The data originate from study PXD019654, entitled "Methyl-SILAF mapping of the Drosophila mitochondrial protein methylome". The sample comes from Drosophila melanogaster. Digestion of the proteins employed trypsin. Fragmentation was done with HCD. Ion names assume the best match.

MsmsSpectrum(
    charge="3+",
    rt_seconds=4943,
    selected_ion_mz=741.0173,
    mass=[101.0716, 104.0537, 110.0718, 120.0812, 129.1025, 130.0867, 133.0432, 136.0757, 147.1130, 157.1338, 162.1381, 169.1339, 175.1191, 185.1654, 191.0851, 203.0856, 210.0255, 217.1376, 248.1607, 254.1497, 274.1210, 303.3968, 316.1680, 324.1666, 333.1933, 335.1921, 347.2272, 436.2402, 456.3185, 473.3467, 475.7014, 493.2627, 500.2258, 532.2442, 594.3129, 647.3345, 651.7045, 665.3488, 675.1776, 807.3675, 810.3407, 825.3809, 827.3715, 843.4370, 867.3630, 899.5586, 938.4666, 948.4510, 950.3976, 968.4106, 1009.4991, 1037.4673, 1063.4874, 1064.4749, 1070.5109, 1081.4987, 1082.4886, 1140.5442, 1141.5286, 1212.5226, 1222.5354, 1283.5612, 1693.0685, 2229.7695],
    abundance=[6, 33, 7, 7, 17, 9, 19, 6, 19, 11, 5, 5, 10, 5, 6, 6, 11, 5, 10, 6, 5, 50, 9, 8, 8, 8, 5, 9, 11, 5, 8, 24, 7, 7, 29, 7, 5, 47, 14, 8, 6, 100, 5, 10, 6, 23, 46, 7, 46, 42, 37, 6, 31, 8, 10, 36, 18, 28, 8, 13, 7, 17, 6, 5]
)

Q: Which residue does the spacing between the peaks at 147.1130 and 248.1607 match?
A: A gap of 101.0477 fits threonine (T), residue mass 101.0477.

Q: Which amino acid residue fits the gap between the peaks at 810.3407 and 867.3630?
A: The gap amounts to 57.0223; the matching residue is glycine (G) at residue mass 57.0215.

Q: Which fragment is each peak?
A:
| m/z | ion |
|---|---|
| 825.3809 | y8 |
| 665.3488 | y7 |
| 950.3976 | b9-H2O |
| 938.4666 | y9 |
| 968.4106 | b9 |
| 1009.4991 | y10 |
| 1081.4987 | b10 |
| 104.0537 | immonium M |
| 1063.4874 | b10-H2O |
| 594.3129 | y6 |
| 1140.5442 | y11 |
| 493.2627 | y5 |
| 147.1130 | y1 |
| 133.0432 | immonium C(cam) |
| 1283.5612 | b12 |
| 129.1025 | y1-H2O |
| 1212.5226 | b11 |
| 248.1607 | y2 |
| 130.0867 | y1-NH3 |
| 436.2402 | y4 |
| 316.1680 | internal-IMA |
| 324.1666 | b3 |
| 335.1921 | y3 |
| 807.3675 | y8-H2O |
| 1064.4749 | b10-NH3 |
| 475.7014 | b9-H2O^2+ |
| 647.3345 | y7-H2O |
| 532.2442 | b10-H2O^2+ |
| 110.0718 | immonium H |
| 867.3630 | b8 |
| 101.0716 | immonium Q |
| 810.3407 | b7 |
| 203.0856 | internal-MA |
| 274.1210 | internal-IC[Carbamidomethyl] |

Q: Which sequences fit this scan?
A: SVHQQDDGTIMAIC[Carbamidomethyl]ATGTSTK (99%)

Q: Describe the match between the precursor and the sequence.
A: Using the theoretical m/z of 741.0123, one obtains an error of +6.7 ppm.

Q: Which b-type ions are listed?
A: b3, b7, b8, b9, b10, b11 and b12.